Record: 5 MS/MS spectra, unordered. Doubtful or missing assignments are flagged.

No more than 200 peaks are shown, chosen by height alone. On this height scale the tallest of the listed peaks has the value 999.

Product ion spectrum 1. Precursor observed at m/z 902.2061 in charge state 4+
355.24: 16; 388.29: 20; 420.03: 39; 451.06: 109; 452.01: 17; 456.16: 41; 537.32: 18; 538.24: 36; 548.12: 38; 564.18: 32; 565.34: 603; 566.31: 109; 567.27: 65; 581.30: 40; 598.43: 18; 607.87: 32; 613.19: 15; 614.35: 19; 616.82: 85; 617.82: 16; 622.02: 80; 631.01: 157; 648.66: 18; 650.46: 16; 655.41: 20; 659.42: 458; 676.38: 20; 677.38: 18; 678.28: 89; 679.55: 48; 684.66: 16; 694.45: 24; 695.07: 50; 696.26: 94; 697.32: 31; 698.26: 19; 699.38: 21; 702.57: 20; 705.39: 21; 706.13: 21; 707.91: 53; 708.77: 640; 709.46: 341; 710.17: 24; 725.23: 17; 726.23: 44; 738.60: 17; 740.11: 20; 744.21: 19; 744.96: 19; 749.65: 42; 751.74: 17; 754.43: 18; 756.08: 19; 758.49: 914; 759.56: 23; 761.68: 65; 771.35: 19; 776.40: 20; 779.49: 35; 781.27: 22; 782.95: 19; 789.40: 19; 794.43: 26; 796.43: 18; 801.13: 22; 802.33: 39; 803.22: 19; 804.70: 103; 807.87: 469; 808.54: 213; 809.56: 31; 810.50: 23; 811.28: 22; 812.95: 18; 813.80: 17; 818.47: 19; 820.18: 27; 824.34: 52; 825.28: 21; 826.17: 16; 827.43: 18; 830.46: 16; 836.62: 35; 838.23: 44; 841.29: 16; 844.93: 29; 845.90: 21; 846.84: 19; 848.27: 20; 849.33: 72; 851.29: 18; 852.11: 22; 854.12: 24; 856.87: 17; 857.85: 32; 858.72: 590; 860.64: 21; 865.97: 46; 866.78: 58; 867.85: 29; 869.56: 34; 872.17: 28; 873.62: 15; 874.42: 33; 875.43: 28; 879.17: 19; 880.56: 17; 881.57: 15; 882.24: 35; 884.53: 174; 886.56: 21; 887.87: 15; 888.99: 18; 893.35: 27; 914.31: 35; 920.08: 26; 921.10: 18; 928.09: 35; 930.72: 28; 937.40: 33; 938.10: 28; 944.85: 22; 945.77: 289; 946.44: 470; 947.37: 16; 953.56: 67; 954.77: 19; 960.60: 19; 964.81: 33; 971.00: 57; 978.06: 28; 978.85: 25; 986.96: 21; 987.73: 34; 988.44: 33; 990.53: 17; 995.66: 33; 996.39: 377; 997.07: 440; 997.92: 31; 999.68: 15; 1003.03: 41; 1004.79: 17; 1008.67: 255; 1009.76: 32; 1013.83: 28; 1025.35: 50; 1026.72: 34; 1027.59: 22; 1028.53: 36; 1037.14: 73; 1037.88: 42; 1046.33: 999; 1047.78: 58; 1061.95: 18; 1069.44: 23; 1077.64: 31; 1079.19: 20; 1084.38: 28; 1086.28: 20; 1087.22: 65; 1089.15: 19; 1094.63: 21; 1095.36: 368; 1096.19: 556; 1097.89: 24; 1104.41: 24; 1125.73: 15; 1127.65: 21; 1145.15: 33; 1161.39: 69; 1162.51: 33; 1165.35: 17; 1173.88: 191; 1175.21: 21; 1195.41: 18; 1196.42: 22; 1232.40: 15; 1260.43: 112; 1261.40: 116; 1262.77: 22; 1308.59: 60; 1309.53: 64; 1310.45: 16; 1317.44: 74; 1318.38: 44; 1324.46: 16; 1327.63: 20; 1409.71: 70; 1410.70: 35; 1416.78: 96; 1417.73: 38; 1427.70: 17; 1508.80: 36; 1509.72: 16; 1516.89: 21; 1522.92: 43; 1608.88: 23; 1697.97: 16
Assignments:
  451.06 y1 +K[+304.2071]
  565.34 y2 +N
  779.49 y4 +TI
  995.66 y6 +ES
  1094.63 y7 +V
  946.44 y14++
  996.39 y15++ +T
  1046.33 y16++ +V
  1095.36 y17++ +V
  1173.88 y19++ +GV
  696.26 b3 +[+304.2071]-DFE
  824.34 b4 +Q
  1104.41 b6 +EC[+47.9847]
  1161.39 b7 +G
  1260.43 b8 +V
  631.01 b8++
  1317.44 b9 +G
  659.42 b9++
  1416.78 b10 +V
  708.77 b10++
  758.49 b11++ +V
  807.87 b12++ +V
  858.72 b13++ +T
  678.28 y3 or b3-H2O
  452.01 y1 13C
  566.31 y2 13C
  697.32 b3 13C
  825.28 b4 13C
  1162.51 b7 13C
  1318.38 b9 13C
  1417.73 b10 13C
Candidate: [+304.2071]-DFEQEC[+47.9847]GVGVVVTPEQIEEAVESTINK[+304.2071] (0.40); else another sequence or form (0.60)

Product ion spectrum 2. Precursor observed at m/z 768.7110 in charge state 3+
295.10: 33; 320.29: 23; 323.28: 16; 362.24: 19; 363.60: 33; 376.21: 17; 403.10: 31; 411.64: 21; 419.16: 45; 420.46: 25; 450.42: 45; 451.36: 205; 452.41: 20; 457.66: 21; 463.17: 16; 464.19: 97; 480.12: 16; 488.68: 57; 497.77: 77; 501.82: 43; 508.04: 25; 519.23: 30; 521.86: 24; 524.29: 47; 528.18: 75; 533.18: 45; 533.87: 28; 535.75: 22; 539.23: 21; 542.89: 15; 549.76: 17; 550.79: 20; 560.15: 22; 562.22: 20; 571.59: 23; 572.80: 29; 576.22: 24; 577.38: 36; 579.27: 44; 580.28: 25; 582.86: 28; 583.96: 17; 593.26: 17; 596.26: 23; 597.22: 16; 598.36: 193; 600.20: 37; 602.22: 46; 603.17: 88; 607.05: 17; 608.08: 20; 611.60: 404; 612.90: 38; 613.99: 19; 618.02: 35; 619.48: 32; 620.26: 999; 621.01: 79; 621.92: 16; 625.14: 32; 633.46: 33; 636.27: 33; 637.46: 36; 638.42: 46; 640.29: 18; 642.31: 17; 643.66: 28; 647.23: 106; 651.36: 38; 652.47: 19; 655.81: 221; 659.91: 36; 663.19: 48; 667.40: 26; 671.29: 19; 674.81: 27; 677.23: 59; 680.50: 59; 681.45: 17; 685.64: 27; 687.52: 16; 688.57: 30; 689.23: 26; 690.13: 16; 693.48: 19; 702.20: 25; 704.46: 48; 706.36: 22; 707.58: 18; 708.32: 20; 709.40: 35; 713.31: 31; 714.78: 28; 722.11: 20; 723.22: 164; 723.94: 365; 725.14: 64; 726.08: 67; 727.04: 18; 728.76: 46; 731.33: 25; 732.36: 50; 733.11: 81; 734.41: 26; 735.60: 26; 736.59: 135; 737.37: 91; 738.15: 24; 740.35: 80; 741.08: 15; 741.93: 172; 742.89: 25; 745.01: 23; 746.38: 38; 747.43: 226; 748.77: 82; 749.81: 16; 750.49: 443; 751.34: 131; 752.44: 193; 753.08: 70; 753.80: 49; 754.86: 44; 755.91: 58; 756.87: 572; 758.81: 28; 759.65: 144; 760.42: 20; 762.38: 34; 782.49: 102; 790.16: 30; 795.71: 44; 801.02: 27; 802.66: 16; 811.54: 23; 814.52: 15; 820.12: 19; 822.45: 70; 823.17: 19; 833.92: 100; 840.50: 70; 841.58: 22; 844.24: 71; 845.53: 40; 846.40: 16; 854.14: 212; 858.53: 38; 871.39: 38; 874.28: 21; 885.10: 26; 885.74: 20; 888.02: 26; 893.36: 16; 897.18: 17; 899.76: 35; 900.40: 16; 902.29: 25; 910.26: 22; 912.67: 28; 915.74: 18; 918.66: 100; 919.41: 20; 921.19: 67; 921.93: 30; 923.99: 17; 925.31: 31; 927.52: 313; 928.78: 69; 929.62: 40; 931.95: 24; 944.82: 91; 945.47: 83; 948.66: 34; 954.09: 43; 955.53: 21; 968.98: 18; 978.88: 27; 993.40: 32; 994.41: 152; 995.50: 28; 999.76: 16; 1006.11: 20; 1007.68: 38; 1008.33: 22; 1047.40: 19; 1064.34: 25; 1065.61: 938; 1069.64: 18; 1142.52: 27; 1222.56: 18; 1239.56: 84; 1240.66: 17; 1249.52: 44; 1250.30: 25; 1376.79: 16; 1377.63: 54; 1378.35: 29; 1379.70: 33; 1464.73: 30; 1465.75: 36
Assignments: nothing assigned
Candidate: unassigned

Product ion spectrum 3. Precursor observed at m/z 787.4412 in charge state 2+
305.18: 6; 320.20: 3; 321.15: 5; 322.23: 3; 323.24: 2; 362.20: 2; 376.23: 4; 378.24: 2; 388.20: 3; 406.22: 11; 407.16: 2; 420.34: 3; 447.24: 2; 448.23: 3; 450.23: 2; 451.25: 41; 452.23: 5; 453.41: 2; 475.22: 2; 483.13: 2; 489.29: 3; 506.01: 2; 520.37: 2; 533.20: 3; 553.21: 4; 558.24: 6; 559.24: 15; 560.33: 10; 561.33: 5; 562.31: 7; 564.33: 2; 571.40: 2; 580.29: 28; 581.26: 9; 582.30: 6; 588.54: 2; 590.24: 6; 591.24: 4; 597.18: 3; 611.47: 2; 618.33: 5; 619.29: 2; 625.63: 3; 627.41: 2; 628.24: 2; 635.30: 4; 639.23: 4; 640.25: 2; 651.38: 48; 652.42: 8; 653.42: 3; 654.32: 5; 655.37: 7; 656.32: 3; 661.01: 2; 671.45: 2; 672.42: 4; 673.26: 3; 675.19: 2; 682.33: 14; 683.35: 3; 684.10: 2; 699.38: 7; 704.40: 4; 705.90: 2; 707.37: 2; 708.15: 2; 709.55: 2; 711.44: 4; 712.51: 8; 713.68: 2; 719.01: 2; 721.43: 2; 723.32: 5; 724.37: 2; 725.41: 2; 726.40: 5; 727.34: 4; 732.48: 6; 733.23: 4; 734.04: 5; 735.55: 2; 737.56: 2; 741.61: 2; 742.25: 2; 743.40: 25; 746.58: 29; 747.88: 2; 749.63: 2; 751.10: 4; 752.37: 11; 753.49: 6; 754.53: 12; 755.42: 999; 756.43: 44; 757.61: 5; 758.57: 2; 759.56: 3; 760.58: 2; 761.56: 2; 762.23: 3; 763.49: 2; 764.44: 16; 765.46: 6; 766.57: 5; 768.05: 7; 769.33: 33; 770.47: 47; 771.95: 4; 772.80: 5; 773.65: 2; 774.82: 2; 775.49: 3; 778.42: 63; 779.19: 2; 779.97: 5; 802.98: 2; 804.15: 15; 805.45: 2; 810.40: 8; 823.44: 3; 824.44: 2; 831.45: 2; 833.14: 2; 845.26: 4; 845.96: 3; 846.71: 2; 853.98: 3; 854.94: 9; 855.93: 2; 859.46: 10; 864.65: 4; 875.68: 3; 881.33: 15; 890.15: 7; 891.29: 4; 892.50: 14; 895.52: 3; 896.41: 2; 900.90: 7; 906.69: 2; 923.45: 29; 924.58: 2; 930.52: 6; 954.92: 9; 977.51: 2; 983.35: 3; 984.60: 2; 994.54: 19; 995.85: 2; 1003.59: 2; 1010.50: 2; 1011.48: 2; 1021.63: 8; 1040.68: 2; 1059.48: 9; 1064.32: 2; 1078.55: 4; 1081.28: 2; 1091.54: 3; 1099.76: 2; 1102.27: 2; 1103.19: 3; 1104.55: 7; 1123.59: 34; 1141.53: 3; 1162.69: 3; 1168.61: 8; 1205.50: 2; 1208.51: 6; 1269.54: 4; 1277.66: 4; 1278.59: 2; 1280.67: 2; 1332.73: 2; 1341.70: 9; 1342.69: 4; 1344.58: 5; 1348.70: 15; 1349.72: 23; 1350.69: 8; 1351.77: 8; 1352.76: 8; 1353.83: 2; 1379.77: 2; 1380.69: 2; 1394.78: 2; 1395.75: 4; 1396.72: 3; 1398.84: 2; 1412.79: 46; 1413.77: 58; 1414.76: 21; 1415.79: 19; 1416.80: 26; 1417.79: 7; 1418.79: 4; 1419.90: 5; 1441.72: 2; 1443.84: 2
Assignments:
  451.25 y1 +K(+304.21)
  580.29 y2 +E
  651.38 y3 +A
  923.45 b5
  1123.59 b7 +AE
  746.58 y4-H2O
  778.42 parent-H2O++
  452.23 y1 13C
  581.26 y2 13C
  652.42 y3 13C
  924.58 b5 13C
Candidate: (+304.21)-TM(+15.99)EQIAEK(+304.21) (0.90)

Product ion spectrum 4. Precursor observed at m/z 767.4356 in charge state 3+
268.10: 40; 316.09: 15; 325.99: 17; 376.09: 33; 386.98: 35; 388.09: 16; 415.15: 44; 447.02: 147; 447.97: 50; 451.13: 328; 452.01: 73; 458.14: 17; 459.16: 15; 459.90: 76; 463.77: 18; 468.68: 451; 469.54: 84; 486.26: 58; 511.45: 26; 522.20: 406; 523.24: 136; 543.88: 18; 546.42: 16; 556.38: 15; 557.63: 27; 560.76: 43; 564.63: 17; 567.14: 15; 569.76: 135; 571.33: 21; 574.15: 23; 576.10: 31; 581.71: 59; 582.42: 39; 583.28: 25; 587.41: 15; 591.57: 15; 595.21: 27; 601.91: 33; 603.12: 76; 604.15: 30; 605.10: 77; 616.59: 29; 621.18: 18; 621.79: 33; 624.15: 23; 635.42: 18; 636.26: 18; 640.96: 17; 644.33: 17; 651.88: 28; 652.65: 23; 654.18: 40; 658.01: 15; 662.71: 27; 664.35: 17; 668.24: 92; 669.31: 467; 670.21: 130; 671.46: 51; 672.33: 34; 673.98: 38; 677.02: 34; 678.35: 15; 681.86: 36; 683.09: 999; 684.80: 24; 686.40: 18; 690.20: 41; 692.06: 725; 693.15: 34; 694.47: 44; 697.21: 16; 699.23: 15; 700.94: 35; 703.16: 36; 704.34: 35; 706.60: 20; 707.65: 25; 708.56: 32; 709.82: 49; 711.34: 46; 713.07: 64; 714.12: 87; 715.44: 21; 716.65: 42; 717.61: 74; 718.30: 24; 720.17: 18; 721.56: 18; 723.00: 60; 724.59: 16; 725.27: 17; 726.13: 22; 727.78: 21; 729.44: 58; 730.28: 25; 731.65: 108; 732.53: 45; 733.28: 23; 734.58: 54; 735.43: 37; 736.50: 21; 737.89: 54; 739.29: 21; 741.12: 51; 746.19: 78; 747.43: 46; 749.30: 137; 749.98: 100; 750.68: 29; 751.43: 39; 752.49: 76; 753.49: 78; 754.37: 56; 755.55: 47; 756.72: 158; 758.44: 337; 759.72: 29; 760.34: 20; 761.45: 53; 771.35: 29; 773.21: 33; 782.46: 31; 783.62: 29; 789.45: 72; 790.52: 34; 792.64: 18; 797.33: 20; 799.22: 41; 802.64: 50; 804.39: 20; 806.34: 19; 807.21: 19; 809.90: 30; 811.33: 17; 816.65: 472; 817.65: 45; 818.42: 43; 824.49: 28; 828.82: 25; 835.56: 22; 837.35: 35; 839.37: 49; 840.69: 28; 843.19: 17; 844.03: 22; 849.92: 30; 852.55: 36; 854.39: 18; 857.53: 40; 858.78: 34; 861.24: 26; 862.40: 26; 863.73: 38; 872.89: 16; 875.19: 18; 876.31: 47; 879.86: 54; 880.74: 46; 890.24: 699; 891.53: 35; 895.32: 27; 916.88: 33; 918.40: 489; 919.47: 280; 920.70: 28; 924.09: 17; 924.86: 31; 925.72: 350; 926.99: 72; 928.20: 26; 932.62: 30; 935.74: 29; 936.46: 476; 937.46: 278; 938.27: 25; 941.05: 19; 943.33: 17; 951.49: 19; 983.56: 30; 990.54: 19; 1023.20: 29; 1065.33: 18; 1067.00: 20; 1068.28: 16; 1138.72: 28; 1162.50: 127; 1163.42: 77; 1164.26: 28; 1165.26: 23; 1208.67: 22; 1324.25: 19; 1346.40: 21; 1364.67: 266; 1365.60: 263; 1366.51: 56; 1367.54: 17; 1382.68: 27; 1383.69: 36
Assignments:
  451.13 y1 +K(+304.21)
  522.20 y2 +A
  669.31 y3 +F
  782.46 y4 +L
  839.37 y5 +G
  936.46 y6 +P
  468.68 y6++
  569.76 y7++ +W(+15.99)
  1382.68 y9 +PF
  692.06 y9++
  756.72 y10++ +E
  376.09 b1 +(+304.21)-A
  447.02 b2 +A
  690.20 b5 +GVS
  789.45 b6 +V
  918.40 b7 +E
  1162.50 b9 +PF
  1364.67 b10 +W(+15.99)
  683.09 b10++
  731.65 b11++ +P
  816.65 b13++ +GL
  890.24 b14++ +F
  925.72 b15++ +A
  447.97 b2 13C
  452.01 y1 13C
  523.24 y2 13C
  670.21 y3 13C
  790.52 b6 13C
  937.46 y6 13C
  1163.42 b9 13C
  1365.60 b10 13C
Candidate: (+304.21)-AAGVSVEPFW(+15.99)PGLFAK(+304.21) (0.90)

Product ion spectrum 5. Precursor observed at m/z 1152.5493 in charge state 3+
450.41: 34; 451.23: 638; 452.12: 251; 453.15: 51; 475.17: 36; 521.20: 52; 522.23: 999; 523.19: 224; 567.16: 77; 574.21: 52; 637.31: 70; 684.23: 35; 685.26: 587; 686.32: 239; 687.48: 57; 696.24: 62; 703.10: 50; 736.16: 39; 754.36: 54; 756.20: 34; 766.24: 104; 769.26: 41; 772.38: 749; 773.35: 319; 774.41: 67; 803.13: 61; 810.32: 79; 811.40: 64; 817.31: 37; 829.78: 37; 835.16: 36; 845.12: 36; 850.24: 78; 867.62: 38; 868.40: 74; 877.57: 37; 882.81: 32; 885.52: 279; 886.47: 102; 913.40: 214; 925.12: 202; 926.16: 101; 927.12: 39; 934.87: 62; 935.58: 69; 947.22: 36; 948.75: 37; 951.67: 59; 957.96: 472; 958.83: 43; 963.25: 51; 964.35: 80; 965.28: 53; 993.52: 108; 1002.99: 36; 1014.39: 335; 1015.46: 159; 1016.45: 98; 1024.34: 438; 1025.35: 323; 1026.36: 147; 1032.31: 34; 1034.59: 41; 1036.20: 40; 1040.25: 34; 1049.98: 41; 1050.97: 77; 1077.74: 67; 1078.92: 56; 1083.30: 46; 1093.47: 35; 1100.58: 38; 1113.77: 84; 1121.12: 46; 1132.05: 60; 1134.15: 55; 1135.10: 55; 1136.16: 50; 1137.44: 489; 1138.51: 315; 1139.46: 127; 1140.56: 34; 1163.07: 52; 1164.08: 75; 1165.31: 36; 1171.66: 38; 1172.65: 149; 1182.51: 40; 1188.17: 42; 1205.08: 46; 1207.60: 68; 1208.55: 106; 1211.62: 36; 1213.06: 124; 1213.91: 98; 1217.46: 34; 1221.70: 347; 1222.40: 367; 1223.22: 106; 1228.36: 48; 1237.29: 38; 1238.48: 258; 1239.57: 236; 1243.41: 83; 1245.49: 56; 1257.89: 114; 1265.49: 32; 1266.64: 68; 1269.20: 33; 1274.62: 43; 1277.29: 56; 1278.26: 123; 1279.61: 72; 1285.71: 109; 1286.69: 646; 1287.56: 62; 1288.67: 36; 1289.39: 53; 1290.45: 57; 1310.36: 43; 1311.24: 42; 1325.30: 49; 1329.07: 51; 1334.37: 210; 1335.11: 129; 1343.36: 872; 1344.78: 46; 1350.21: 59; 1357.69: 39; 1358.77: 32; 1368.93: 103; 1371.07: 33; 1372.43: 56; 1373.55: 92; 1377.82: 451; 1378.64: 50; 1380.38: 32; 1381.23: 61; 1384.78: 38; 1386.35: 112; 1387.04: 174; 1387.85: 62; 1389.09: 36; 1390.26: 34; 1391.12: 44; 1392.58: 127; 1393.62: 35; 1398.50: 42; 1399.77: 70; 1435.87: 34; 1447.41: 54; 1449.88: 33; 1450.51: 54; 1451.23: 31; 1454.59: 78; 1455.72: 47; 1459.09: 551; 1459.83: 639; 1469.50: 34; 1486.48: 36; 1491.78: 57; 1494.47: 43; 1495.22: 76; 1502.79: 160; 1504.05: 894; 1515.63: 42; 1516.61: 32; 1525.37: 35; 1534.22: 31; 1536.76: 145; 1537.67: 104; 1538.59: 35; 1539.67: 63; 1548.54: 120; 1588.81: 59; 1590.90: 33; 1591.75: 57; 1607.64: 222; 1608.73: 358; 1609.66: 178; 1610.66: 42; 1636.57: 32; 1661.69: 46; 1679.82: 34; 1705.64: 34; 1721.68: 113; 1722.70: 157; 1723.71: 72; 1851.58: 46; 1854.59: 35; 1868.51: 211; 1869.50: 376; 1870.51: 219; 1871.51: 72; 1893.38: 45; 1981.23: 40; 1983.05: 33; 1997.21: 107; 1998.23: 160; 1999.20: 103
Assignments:
  451.23 y1 +K[+304.2071]
  522.23 y2 +A
  685.26 y3 +Y
  772.38 y4 +S
  885.52 y5 +L
  1014.39 y6 +E
  1357.69 y9 +DEV
  925.12 y13++
  1502.79 y23++
  567.16 b2 +[+304.2071]-FD
  696.24 b3 +E
  810.32 b4 +N
  1024.34 b6 +DV
  1137.44 b7 +I
  1238.48 b8 +T
  1607.64 b11 +C[+47.9847]FA
  1721.68 b12 +N
  1221.70 b18++
  1386.35 b21++ +ELS
  754.36 y4-H2O
  523.19 y2 13C
  686.32 y3 13C
  773.35 y4 13C
  886.47 y5 13C
  1015.46 y6 13C
  1025.35 b6 13C
  1138.51 b7 13C
  1239.57 b8 13C
  1358.77 y9 13C
Candidate: [+304.2071]-FDENDVITC[+47.9847]FANFETDEVELSYAK[+304.2071] (0.35); else another sequence or form (0.65)

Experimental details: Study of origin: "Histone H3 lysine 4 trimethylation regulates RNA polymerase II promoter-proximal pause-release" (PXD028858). Species sampled: Mus musculus. The study asks how acute loss of H3K4me3, induced by auxin-triggered degradation of the SET1/COMPASS subunit DPY30 in mouse embryonic stem cells, affects RNA polymerase II transcription. In this dataset the RNA polymerase II interactome is compared between DMSO-treated (0 h) and auxin-treated (8 h) DPY30-mAID cells, using RNA polymerase II and IgG immunoprecipitations quantified together by TMTpro multiplexing. Cell lysates immunoprecipitated with anti-RNAPII (8WG16) or IgG, on-bead trypsin/LysC digestion, TMTpro labelling, pooled, high-pH reversed-phase fractionation into 4 fractions plus unfractionated; nanoAcquity LC on Orbitrap Fusion Lumos. Sample conditions: strain: E14 embryonic stem cells, DPY30-mAID; material: cells; extract: immunoprecipitate; mixed conditions: vehicle (DMSO) 0 h and auxin 8 h; anti-RNA polymerase II and IgG control pull-downs. Protein cleavage by trypsin. Instrument: Orbitrap Fusion Lumos, CID. The fragment scans are low resolution (about ±0.5 m/z).